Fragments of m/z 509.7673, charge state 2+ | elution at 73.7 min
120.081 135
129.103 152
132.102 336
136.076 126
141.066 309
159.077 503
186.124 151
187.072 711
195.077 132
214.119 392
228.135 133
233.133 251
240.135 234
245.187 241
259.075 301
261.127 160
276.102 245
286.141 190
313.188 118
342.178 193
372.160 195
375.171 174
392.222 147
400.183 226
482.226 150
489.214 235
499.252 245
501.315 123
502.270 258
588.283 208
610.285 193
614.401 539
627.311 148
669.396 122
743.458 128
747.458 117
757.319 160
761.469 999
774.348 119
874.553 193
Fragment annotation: y1 at 132.102, a2 at 159.077, b2 at 187.072, y2 at 245.187, b3 at 286.141, internal VNV at 313.188, internal NVQ at 342.178, internal VQM(+15.99) at 375.171, y3 at 392.222, b4 at 400.183, b5-NH3 at 482.226, internal NVQM(+15.99) at 489.214, b5 at 499.252, y4-H2O at 502.270, b6-NH3 at 610.285, b6 at 627.311, y6-CH4SO at 669.396, b7-NH3 at 757.319, b7 at 774.348
Best hit: GEVNVQM(+15.99)LI, probability 99%
Modified residues: oxidation on M7
Elemental formula: C43H75N11O15S
Theoretical neutral mass: 1017.5165 Da
Precursor error: +3.5 ppm
Backbone bonds with an ion: 7 of 8
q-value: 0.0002
Source protein: E3 ubiquitin-protein ligase UBR5 (UBR5, O95071)
Neutral mass: 1017.520 Da
Order not fixed by the main ion series: G1-E2
Apparently also in the isolation window: GSLFLRTPK, charge 2, m/z 509.81; its peaks: y4 at 501.315, y5 at 614.401, y6 at 761.469, y7 at 874.553

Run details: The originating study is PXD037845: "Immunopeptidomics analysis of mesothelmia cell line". Material from Homo sapiens was analysed. Enzyme: none (no digestion step). The peptides were measured on Orbitrap Fusion.